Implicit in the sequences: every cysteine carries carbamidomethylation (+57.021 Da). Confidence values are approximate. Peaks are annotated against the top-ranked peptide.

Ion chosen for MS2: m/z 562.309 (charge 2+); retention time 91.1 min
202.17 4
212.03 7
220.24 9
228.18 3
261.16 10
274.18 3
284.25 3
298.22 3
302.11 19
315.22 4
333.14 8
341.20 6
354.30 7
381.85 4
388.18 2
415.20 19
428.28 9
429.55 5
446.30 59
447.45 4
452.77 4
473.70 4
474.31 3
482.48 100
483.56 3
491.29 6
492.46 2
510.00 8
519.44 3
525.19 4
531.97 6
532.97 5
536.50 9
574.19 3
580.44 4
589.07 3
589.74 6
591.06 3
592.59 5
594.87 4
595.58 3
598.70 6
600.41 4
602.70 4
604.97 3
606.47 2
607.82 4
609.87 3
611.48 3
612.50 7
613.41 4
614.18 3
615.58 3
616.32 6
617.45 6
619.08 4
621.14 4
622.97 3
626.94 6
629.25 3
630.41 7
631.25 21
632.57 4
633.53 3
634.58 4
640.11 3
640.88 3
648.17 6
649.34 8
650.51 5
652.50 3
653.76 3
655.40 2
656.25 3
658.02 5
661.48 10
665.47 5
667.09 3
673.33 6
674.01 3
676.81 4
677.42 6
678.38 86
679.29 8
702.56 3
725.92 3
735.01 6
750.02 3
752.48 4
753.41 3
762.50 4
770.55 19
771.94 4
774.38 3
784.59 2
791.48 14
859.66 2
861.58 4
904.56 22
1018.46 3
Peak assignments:
mz,ion
220.24,y2 +NS
333.14,y3 +L
446.30,y4 +L
673.33,y6 +NI
770.55,y7 +P
354.30,b4
678.38,b7 +PNI
791.48,b8 +L
904.56,b9 +L
202.17,y2-H2O
315.22,y3-H2O
428.28,y4-H2O
655.40,y6-H2O
752.48,y7-H2O
661.48,b7-NH3
447.45,y4 iso1
679.29,b7 iso1
Rank 1: AAPNPNILLNS
ID confidence: 0.99
Elemental formula: C49H82N14O16 | Monoisotopic mass: 1122.6033 Da | Share of listed intensity explained: 36% | Bonds covered: 5 of 10 | Source protein: Probable pyruvate decarboxylase Pdc101 (pdc101, Q92345) | Organism: Schizosaccharomyces pombe | Measured neutral mass: 1122.603 Da

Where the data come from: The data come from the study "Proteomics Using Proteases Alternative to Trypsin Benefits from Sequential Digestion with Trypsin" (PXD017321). Sample from Schizosaccharomyces pombe OY26. Conditions of this sample: strain: oy26; material: whole cell lysate; extract: in-gel digest with AspN. The protein sample was treated with Asp-N for digestion. Measured on LTQ Orbitrap Elite (CID). Low-resolution MS/MS; allow 0.5 m/z on fragment masses.